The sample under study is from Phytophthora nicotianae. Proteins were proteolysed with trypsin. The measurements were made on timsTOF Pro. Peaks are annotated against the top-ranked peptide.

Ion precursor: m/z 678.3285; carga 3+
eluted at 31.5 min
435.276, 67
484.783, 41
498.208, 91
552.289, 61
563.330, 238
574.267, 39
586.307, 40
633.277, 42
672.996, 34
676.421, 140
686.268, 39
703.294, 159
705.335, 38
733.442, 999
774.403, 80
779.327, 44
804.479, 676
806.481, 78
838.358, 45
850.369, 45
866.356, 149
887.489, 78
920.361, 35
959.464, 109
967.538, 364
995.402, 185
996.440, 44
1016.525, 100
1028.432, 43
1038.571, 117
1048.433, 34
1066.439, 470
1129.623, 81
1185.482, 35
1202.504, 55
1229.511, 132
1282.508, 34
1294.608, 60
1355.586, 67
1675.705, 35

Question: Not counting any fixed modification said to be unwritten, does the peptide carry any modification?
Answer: No modification to report.

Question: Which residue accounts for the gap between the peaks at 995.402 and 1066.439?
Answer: A residue mass of 71.037, that of alanine (A), matches the observed gap of 71.037.

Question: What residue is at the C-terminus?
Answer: Arginine (R).

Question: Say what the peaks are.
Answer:
y3 +LFR 435.276
y4 +Q 563.330
y5 +L 676.421
y6 +G 733.442
y7 +A 804.479
y8 +Y 967.538
y9 +A 1038.571
b6 703.294
b7 +Y 866.356
b8 +E 995.402
b8^2 498.208
b9 +A 1066.439
b10 +Y 1229.511
b6-NH3 686.268
b9-H2O 1048.433
b11-H2O 1282.508
a7 838.358

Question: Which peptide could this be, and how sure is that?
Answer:
1. SEKNDEYEAYAGLQLFR	99%

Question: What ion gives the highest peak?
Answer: Peak m/z 733.442 -> y6: the last 6 residues (GLQLFR), charge 1+.